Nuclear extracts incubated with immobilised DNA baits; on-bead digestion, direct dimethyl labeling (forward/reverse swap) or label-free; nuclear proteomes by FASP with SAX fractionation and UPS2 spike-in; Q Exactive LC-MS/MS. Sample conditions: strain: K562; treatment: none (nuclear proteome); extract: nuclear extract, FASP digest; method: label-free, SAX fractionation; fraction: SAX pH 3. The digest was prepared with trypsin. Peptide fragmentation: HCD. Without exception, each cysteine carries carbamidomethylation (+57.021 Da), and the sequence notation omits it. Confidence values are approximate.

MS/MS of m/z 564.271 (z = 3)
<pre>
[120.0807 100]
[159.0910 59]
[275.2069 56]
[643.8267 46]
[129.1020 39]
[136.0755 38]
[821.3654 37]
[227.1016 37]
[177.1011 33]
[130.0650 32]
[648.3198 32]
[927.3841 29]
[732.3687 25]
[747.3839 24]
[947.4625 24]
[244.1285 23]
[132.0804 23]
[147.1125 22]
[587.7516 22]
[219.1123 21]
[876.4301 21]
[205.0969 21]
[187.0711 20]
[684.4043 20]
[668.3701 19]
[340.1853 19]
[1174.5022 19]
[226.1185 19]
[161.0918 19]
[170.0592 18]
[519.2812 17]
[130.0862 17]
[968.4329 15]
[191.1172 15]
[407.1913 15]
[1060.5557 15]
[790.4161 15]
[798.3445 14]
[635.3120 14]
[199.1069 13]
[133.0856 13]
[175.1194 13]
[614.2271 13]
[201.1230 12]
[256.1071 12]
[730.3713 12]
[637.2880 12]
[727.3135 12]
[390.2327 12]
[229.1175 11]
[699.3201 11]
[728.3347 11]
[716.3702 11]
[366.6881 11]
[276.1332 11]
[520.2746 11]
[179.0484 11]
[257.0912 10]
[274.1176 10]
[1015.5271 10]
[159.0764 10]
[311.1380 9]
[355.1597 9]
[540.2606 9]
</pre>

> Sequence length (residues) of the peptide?
It contains 14 residues.

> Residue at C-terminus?
Lysine, symbol K.

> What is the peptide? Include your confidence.
WSMPELAEVEEN[+0.9840]KK
Posterior probability: 99%

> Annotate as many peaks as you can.
129.1020 y1-H2O; 130.0862 y1-NH3; 147.1125 y1; 159.0910 immonium W; 256.1071 b2-H2O; 274.1176 b2; 275.2069 y2; 340.1853 PEL internal; 390.2327 y3; 519.2812 y4; 635.3120 y11-NH3++; 643.8267 y11++; 648.3198 y5; 747.3839 y6; 876.4301 y7; 947.4625 y8; 1060.5557 y9

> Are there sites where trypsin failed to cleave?
1 missed: after K13.

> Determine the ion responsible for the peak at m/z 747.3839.
The signal at m/z 747.3839 is annotated y6: the last 6 residues (VEENKK), charge 1+.

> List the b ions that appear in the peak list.
b2.